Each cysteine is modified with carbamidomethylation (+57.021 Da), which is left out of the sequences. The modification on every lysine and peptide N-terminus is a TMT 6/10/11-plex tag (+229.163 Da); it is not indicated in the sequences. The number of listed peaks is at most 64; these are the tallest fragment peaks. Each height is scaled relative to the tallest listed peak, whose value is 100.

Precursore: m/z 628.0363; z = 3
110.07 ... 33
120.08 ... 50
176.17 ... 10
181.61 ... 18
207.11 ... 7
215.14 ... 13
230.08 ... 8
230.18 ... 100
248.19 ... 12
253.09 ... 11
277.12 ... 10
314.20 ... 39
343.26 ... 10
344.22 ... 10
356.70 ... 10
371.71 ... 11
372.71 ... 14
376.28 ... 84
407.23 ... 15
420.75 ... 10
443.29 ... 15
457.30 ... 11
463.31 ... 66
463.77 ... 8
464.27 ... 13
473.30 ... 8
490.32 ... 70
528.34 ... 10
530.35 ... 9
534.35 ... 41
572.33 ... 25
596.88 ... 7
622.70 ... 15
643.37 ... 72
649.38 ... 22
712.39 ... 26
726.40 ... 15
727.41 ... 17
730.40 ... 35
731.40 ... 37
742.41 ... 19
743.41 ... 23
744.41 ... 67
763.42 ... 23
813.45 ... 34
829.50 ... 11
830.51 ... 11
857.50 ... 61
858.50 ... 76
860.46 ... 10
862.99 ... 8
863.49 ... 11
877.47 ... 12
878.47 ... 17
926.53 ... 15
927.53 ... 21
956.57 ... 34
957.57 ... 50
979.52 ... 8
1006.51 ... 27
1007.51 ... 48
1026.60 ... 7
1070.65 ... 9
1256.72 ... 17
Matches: {"LNADTLVIADHNK": "99%"}
PTMs: only the fixed ones
Molecular formula: C77[13C]8H142N20[15N]2O25
Theoretical neutral mass: 1881.0726 Da
Share of listed intensity explained: 40%
Bond coverage: 12 of 12
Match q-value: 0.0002
Protein's organism: Escherichia coli
Measured neutral mass: 1881.087 Da
Stretches of unproven order: none
Explained peaks: 376.28 (y1); 643.37 (b4); 490.32 (y2); 744.41 (b5); 857.50 (b6); 314.20 (y3++); 813.45 (y5); 956.57 (b7); 110.07 (Imm-H); 742.41 (y4); 726.40 (b5-H2O); 926.53 (y6); 407.23 (y5++); 457.30 (b2); 830.51 (a6 M+1); 371.71 (y4++); 829.50 (a6); 343.26 (b1); 528.34 (b3); 473.30 (y2-NH3); 463.77 (y6++)

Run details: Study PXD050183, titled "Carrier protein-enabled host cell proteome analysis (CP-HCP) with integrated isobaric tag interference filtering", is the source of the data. Derived from Escherichia coli. Conditions of this sample: strain: DH5-alpha; material: cell lysate digest; medium: LB broth. Proteins were subjected to digestion with trypsin. Instrument: Orbitrap Fusion; fragmentation: HCD.